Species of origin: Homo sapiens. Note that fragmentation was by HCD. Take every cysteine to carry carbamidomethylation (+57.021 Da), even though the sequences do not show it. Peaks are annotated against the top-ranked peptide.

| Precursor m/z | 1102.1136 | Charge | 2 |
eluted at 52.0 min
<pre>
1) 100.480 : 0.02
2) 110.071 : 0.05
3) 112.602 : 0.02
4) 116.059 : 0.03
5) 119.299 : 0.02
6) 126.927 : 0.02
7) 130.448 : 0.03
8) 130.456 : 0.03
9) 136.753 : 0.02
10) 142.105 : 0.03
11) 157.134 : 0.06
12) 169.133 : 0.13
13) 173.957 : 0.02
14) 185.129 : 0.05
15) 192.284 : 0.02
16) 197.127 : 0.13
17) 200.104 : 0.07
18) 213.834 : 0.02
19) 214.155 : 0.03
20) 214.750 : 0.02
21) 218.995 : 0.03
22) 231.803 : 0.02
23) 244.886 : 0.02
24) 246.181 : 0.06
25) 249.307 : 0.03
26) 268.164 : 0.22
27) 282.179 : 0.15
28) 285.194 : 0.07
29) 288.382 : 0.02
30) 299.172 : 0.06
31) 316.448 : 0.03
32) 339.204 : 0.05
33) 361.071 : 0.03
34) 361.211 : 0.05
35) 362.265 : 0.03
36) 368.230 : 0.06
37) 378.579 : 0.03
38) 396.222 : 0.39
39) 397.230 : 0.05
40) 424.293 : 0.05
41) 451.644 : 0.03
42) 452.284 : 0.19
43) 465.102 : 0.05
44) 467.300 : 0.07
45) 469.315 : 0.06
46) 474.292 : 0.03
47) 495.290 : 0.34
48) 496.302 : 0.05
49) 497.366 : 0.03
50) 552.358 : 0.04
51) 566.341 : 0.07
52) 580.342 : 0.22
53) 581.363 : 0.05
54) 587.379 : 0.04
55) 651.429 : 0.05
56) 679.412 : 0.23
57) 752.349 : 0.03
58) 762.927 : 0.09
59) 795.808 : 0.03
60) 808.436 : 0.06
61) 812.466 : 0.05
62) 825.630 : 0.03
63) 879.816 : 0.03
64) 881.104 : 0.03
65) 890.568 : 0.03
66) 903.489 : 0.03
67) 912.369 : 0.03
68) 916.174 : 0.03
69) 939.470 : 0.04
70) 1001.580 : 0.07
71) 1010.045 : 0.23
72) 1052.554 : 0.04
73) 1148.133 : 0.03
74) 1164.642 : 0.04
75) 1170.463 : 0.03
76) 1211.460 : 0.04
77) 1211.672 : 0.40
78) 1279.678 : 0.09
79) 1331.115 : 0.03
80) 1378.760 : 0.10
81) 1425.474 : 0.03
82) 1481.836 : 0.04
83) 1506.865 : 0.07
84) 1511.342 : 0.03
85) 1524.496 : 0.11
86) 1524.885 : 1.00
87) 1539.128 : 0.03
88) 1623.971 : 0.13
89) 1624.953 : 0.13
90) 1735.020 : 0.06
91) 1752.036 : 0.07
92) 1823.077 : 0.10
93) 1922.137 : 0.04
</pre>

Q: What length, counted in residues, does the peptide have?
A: A total of 21 residues.

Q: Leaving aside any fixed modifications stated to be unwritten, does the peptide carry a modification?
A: No, none.

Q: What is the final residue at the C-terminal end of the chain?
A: K (lysine).

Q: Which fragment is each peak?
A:
246.181  y2
361.211  y3
474.292  y4
587.379  y5
1211.672  y11
1010.045  y19²⁺
185.129  b2
282.179  b3
452.284  b5
580.342  b6
679.412  b7
903.489  y17-NH3²⁺
157.134  a2
424.293  a5
268.164  int(PVA)
299.172  int(VAQ)
396.222  int(PVAQ)
495.290  int(PVAQV)
110.071  imm(H)

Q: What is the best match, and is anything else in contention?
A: ALPVAQVPTDPGHFSVLLDVK (very high, 99%)

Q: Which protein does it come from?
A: Heat shock protein beta-6 (HSPB6, O14558), residues 61 to 81.